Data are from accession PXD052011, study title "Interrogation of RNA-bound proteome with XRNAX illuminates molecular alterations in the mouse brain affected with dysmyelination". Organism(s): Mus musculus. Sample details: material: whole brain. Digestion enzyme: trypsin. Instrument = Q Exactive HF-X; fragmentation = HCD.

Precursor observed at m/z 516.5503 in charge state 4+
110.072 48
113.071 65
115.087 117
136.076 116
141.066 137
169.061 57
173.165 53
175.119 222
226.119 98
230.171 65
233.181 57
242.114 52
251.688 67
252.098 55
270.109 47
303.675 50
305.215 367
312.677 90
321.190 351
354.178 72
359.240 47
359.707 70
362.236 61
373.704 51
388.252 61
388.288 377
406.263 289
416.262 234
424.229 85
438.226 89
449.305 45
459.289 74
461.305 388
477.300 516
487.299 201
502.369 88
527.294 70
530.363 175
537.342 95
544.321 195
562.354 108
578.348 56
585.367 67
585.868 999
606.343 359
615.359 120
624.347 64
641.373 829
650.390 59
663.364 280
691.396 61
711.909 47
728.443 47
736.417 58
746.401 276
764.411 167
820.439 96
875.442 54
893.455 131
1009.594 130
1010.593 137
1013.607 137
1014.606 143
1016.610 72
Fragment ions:
m/z 175.119: y1
m/z 226.119: int. PQ
m/z 305.215: intact tag
m/z 312.677: y6-NH3++
m/z 321.190: y6++
m/z 354.178: int. PQGA
m/z 359.240: y3
m/z 406.263: b1
m/z 416.262: y4
m/z 449.305: a2
m/z 459.289: b2-H2O
m/z 477.300: b2
m/z 502.369: int. PK(+304.21)-CO
m/z 527.294: y5-NH3
m/z 530.363: int. PK(+304.21)
m/z 537.342: y7++
m/z 544.321: y5
m/z 578.348: a3
m/z 585.868: y8++
m/z 606.343: b3
m/z 624.347: y6-NH3
m/z 641.373: y6
m/z 650.390: y9++
m/z 663.364: b4
m/z 711.909: b8++
m/z 736.417: a5
m/z 746.401: b5-H2O
m/z 764.411: b5
m/z 875.442: b6-H2O
m/z 893.455: b6
Shortlist:
1) (+304.21)-TAEGTEPK(+304.21)PQGAIR	99%
Theoretical neutral mass: 2062.1668 Da
Share of listed intensity explained: 65%
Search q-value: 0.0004
Taxon: Mus musculus
Precursor neutral mass: 2062.172 Da